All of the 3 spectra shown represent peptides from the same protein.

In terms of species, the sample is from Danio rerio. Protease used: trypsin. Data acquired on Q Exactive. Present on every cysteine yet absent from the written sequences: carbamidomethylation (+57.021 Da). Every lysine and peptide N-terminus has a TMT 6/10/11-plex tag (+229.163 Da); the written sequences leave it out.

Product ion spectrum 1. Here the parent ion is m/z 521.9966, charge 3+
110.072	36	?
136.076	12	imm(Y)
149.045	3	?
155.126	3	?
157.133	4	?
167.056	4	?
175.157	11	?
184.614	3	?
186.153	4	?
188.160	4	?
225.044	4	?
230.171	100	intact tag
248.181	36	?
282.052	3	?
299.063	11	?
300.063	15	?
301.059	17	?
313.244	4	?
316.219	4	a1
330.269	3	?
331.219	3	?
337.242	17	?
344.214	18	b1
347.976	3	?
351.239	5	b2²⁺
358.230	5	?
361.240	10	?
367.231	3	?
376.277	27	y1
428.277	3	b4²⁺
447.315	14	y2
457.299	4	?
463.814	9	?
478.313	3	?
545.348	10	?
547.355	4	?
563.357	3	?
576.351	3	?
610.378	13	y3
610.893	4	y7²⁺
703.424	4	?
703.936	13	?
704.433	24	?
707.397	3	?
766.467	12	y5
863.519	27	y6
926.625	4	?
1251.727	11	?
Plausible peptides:
1. NKPGVYAK, confident

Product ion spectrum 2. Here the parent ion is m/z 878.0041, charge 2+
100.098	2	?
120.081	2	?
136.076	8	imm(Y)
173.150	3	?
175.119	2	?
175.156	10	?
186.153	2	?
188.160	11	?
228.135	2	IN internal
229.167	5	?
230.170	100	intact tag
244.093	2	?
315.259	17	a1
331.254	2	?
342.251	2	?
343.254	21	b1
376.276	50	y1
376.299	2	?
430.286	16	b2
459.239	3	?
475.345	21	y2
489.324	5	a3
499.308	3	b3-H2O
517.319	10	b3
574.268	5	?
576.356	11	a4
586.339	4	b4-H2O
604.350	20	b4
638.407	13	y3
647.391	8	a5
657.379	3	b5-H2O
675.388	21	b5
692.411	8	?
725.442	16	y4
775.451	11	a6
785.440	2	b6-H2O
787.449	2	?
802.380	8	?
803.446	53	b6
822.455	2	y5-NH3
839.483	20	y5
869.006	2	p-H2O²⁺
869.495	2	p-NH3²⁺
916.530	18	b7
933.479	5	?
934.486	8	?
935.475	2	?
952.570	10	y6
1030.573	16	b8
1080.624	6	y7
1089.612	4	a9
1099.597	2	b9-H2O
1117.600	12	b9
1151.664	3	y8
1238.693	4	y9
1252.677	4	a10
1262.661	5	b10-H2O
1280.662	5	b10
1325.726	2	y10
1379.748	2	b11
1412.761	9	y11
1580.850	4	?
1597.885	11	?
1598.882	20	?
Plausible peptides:
1. LSSSAQINSYVK, confident

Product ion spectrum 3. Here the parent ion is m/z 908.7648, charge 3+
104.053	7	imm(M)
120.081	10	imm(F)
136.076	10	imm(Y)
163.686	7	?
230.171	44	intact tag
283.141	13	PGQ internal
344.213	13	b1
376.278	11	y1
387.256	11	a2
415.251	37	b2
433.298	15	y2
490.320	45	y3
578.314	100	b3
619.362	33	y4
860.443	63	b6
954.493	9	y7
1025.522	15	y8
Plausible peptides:
1. NAYPGQISSNMFCAGFMEGGK, confident

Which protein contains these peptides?
trypsin (prss1, Q561Z7).

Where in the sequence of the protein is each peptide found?
LSSSAQINSYVK (114-125), NAYPGQISSNMFCAGFMEGGK (174-194), NKPGVYAK (225-232).

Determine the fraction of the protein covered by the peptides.
41 out of 247 residues (17%).